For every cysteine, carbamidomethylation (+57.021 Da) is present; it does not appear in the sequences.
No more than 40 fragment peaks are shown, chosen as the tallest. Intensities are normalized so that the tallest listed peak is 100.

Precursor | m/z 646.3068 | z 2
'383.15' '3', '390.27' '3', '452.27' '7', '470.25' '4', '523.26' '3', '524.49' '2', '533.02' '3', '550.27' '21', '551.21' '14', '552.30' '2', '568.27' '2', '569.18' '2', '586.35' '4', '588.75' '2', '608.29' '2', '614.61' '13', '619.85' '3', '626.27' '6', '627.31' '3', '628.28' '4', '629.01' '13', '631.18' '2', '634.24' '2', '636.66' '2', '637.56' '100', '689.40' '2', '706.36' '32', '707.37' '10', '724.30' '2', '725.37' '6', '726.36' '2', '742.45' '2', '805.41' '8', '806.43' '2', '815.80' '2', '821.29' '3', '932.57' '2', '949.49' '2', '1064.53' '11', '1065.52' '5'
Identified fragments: 390.27 = y3+ | 550.27 = y4+ | 706.36 = y6+ | 805.41 = y7+ | 949.49 = y9+ | 1064.53 = y10+ | 586.35 = b6+ | 742.45 = b8+ | 689.40 = y6-NH3+ | 383.15 = b4-NH3+ | 470.25 = b5-NH3+ | 568.27 = b6-H2O+ | 626.27 = b7-NH3+ | 724.30 = b8-H2O+ | 725.37 = b8-NH3+ | 637.56 = precursor-H2O++ | 627.31 = b7-NH3+ M+1 | 707.37 = y6+ M+1 | 726.36 = b8-NH3+ M+1 | 806.43 = y7+ M+1 | 1065.52 = y10+ M+1
Possible peptides: {"QVDGSVGVCTNR": 0.99}
PTMs: only the fixed ones
Chemical formula: C50H86N18O20S
Error: +0.3 ppm
Cleavages seen: 6 of 11
Protein's organism: Chlamydomonas reinhardtii
Observed mass: 1290.599 Da
Residues whose order the peaks leave open: Q1-V2, G4-S5, G7-V8, T10-R12

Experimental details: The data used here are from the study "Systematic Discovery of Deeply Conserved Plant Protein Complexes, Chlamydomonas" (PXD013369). Source organism: Chlamydomonas reinhardtii. Native lysis (liquid N2 grinding, freeze-thaw, NP40 buffer, sonication) or CelLytic PN nuclear extraction; SEC (BioSep-SEC-s4000) or mixed-bed ion exchange (PolyWAX-PolyWAX-PolyCAT); trypsin digestion (SP3 or in solution); C18 desalting; 75 min topspeed CID LC-MS/MS on Orbitrap Fusion or Fusion Lumos. The sample: run type: fraction series; strain: UTEX 2337 (cell wall-less); material: whole cells; extract: nuclear extract (CelLytic PN kit); method: size exclusion fractionation (BioSep-SEC-s4000), Orbitrap Fusion; fraction: 27. The proteins had been digested by trypsin. Low-resolution MS/MS; allow 0.5 m/z on fragment masses.